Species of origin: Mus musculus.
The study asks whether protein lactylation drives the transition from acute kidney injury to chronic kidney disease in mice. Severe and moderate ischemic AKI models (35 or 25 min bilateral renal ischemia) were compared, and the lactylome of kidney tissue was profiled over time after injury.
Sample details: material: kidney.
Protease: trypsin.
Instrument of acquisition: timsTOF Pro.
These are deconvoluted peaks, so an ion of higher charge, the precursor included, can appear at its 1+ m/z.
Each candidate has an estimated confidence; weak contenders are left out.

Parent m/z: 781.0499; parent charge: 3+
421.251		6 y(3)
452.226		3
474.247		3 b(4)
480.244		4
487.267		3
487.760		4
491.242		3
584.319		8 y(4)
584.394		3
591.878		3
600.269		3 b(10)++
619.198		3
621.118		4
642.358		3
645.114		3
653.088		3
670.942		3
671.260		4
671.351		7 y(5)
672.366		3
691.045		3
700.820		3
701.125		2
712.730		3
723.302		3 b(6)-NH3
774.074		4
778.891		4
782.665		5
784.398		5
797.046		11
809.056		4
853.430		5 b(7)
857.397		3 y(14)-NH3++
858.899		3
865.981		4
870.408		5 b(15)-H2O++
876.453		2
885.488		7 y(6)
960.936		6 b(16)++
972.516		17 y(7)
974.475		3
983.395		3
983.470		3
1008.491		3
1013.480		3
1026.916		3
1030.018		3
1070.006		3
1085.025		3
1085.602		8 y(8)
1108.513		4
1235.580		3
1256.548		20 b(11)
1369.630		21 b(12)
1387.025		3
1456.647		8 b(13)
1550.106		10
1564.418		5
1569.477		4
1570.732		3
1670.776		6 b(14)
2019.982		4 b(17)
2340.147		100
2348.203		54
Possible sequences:
1. M(ox)VQVHELGC(cam)EGISK(hib)SYVFR: 0.90
Modifications: oxidation on M1, carbamidomethylation on C9 and hydroxyisobutyrylation on K14
Formula: C102H161N27O32S2
Bond coverage: 10 of 18
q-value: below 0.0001
Species: Mus musculus
Stretches of unproven order: M1-V4, H5-L7, G8-E10, F18-R19